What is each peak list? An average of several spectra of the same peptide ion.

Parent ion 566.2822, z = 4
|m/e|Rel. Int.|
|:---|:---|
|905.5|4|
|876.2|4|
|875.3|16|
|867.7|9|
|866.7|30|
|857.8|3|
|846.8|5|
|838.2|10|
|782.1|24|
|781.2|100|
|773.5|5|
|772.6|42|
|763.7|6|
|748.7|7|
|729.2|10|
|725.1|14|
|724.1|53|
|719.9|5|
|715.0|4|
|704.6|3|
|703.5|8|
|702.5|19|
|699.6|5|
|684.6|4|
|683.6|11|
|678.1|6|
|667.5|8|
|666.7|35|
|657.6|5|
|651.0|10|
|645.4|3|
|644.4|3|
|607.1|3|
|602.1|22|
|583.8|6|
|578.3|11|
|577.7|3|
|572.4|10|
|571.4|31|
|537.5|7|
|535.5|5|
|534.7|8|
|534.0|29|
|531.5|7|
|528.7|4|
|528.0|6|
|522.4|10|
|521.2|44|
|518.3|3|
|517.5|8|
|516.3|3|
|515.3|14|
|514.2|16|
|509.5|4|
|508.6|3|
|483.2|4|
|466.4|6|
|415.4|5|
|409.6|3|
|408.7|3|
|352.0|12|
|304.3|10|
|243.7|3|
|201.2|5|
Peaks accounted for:
781.2	y14²⁺
724.1	y13²⁺
521.2	y14³⁺
772.6	y7
666.7	y12²⁺
571.4	b5
602.1	y11²⁺
702.5	b6
875.3	y16²⁺
514.2	b4
352.0	b6²⁺
572.4	b5 M+1
304.3	b2
703.5	b6 M+1
773.5	y7 M+1
201.2	b3²⁺
408.7	b7²⁺
644.4	y6
Call: RFPLGMNDEDEEGKEALAIK (0.99)
Theoretical neutral mass: 2261.0998 Da | Intensity explained: 56%

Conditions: Species of origin: Plasmodium falciparum. Ions fragmented via CID. Fragment masses are of low resolution, good to about 0.5 m/z.